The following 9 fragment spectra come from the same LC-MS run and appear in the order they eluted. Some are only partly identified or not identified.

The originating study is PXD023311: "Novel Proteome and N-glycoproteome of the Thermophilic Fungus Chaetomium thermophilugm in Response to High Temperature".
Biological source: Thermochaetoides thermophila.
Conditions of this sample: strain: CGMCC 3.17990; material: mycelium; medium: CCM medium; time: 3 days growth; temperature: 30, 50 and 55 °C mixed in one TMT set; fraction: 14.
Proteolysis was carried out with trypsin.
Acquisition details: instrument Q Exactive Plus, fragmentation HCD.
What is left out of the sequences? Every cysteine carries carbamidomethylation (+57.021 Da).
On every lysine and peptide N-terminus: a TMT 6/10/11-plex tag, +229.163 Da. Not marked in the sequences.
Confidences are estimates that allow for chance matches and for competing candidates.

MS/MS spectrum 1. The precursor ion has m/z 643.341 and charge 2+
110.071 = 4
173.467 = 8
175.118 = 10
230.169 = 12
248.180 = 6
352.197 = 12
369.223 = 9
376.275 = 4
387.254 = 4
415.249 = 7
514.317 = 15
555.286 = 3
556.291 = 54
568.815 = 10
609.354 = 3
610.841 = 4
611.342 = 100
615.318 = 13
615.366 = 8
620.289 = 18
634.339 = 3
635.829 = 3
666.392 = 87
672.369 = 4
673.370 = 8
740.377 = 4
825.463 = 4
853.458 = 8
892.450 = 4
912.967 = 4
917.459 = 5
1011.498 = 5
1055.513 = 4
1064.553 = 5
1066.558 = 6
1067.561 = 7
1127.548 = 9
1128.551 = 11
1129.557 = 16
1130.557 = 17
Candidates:
  M(ox)QDPSIPPR (strong)
Peak annotations:
175.118 → y1
369.223 → y3
666.392 → y6
620.289 → b3
917.459 → b6
352.197 → y3-NH3
892.450 → y8-NH3
556.291 → b3-CH4SO
740.377 → b5-CH4SO
853.458 → b6-CH4SO
611.342 → precursor-CH4SO^2
634.339 → precursor-H2O^2
230.169 → cleaved tag

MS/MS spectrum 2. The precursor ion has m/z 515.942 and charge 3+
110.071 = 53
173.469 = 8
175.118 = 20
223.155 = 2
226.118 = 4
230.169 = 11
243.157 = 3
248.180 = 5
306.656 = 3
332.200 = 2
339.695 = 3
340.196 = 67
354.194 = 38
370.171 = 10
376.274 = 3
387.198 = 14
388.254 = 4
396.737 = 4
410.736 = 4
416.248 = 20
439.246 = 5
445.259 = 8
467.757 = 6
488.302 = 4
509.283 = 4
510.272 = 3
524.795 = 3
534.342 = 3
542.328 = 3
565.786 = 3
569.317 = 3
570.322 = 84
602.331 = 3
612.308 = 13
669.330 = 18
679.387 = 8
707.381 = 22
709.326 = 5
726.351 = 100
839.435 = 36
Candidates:
  WPGHLGGPQPDR (very strong)
Peak annotations:
175.118 → y1
387.198 → y3
612.308 → y5
306.656 → y5^2
669.330 → y6
726.351 → y7
839.435 → y8
565.786 → y11^2
416.248 → b1
570.322 → b3
707.381 → b4
354.194 → b4^2
410.736 → b5^2
439.246 → b6^2
467.757 → b7^2
370.171 → y3-NH3
709.326 → y7-NH3
388.254 → a1
542.328 → a3
679.387 → a4
226.118 → int PQ
110.071 → immonium H
230.169 → cleaved tag

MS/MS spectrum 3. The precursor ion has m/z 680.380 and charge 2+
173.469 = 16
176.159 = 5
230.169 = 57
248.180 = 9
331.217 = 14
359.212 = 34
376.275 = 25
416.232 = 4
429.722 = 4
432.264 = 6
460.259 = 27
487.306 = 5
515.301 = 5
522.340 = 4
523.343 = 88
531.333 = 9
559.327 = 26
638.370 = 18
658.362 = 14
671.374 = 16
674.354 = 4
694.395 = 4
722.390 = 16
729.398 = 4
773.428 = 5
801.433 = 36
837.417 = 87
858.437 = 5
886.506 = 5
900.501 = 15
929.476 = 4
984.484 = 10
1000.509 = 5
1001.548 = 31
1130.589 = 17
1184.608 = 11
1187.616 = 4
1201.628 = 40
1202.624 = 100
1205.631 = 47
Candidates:
  ETVYDFK (very strong)
Peak annotations:
376.275 → y1
523.343 → y2
638.370 → y3
801.433 → y4
900.501 → y5
1001.548 → y6
359.212 → b1
460.259 → b2
559.327 → b3
722.390 → b4
837.417 → b5
984.484 → b6
331.217 → a1
432.264 → a2
531.333 → a3
694.395 → a4
671.374 → precursor-H2O^2
230.169 → cleaved tag

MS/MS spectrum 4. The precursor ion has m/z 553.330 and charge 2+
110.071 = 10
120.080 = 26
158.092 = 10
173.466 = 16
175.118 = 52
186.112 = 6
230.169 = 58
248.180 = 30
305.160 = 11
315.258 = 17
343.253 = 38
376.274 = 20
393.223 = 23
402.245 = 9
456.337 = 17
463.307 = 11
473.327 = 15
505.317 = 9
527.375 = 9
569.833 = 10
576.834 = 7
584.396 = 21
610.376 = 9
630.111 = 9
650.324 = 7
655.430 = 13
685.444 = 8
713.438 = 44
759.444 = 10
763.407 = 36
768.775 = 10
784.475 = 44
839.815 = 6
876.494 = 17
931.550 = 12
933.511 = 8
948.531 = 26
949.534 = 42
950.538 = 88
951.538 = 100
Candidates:
  LVFDGVAR (moderate)
Peak annotations:
175.118 → y1
402.245 → y4
763.407 → y7
343.253 → b1
931.550 → b7
158.092 → y1-NH3
315.258 → a1
120.080 → immonium F
230.169 → cleaved tag

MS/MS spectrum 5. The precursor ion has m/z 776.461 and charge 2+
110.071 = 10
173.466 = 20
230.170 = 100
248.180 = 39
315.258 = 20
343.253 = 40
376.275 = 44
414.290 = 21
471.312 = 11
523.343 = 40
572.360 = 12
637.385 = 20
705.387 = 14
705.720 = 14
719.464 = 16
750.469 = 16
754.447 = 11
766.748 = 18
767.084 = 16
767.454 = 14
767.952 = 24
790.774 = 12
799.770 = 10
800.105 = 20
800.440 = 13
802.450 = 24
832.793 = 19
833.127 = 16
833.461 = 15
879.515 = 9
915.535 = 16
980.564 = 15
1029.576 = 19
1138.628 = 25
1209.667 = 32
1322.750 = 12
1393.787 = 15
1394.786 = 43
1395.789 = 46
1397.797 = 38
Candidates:
  LAGTTELNFK (very strong)
Peak annotations:
376.275 → y1
523.343 → y2
637.385 → y3
750.469 → y4
879.515 → y5
980.564 → y6
1138.628 → y8
1209.667 → y9
343.253 → b1
414.290 → b2
471.312 → b3
572.360 → b4
802.450 → b6
915.535 → b7
1029.576 → b8
315.258 → a1
767.454 → precursor-H2O^2
767.952 → precursor-NH3^2
230.170 → cleaved tag

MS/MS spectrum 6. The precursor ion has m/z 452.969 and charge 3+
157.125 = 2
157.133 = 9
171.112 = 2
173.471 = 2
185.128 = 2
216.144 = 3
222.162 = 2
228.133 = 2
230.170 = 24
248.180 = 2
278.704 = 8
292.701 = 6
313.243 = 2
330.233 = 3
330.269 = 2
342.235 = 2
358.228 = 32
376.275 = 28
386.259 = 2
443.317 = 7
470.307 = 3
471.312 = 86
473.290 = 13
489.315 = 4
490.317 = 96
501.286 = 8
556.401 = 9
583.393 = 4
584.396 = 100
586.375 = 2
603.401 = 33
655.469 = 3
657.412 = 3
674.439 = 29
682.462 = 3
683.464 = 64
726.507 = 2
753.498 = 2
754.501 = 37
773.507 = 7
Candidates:
  QLIVALNK (very strong)
Peak annotations:
376.275 → y1
490.317 → y2
603.401 → y3
674.439 → y4
773.507 → y5
358.228 → b1
471.312 → b2
584.396 → b3
683.464 → b4
754.501 → b5
473.290 → y2-NH3
586.375 → y3-NH3
657.412 → y4-NH3
330.233 → a1
443.317 → a2
556.401 → a3
655.469 → a4
726.507 → a5
157.133 → int AL-CO
171.112 → int VA
185.128 → int AL
228.133 → int LN
230.170 → cleaved tag

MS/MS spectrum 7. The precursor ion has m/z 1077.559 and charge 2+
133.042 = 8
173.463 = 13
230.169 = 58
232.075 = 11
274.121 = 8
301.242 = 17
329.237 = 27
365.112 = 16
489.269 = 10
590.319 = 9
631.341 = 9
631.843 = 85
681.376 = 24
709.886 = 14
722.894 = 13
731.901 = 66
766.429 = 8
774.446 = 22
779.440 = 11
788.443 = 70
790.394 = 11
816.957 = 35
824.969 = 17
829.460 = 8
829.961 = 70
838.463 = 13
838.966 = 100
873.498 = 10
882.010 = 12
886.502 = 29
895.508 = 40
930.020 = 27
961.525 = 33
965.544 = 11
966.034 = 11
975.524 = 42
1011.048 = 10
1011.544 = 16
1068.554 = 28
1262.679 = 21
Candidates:
  VCTAEKDVTLTLCAD (very strong)
Peak annotations:
365.112 → y3
329.237 → b1
489.269 → b2
590.319 → b3
790.394 → b5
1262.679 → b7
631.843 → b7^2
681.376 → b8^2
731.901 → b9^2
788.443 → b10^2
838.966 → b11^2
895.508 → b12^2
975.524 → b13^2
1011.048 → b14^2
722.894 → b9-H2O^2
779.440 → b10-H2O^2
829.961 → b11-H2O^2
886.502 → b12-H2O^2
301.242 → a1
1068.554 → precursor-H2O^2
232.075 → int CA
274.121 → int LC
133.042 → immonium C(cam)
230.169 → cleaved tag
1011.544 → b14^2 iso1

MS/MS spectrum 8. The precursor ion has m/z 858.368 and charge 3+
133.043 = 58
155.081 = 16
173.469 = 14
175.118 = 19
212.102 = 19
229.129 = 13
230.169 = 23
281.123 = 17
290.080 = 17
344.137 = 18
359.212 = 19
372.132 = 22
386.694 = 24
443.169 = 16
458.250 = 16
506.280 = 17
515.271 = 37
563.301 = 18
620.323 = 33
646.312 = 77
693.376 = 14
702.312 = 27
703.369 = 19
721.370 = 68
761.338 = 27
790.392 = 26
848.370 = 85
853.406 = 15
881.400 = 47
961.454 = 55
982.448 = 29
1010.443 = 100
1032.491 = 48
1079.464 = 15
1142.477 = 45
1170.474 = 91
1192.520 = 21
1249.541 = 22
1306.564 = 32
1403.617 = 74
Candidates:
  EFGGTCECPGGCALSDMGPWR (very strong)
Peak annotations:
175.118 → y1
458.250 → y3
515.271 → y4
646.312 → y5
761.338 → y6
848.370 → y7
961.454 → y8
1032.491 → y9
1192.520 → y10
1249.541 → y11
1306.564 → y12
1403.617 → y13
702.312 → y13^2
359.212 → b1
506.280 → b2
563.301 → b3
620.323 → b4
721.370 → b5
881.400 → b6
1010.443 → b7
1170.474 → b8
693.376 → a5
853.406 → a6
982.448 → a7
1142.477 → a8
155.081 → int PG
212.102 → int PGG
290.080 → int CE
372.132 → int CPGG
443.169 → int PGGCA
133.043 → immonium C(cam)
230.169 → cleaved tag

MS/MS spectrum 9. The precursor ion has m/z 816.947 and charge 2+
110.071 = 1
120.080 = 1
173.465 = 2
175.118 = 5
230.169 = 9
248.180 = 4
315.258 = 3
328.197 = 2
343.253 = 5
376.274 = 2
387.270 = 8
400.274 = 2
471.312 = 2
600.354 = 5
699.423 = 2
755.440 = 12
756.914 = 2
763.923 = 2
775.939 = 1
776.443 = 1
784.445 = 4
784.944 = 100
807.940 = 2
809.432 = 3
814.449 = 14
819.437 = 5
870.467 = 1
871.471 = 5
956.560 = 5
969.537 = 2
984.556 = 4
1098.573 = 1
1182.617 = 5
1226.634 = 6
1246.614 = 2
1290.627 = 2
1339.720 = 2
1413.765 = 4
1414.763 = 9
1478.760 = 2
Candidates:
  LGAEVDGIM(ox)DLVR (very strong)
Peak annotations:
175.118 → y1
387.270 → y3
819.437 → y7
1290.627 → y12
343.253 → b1
400.274 → b2
471.312 → b3
600.354 → b4
699.423 → b5
814.449 → b6
871.471 → b7
984.556 → b8
1246.614 → b10
755.440 → y7-CH4SO
870.467 → y8-CH4SO
969.537 → y9-CH4SO
1098.573 → y10-CH4SO
1226.634 → y12-CH4SO
1182.617 → b10-CH4SO
315.258 → a1
956.560 → a8
784.944 → precursor-CH4SO^2
807.940 → precursor-H2O^2
230.169 → cleaved tag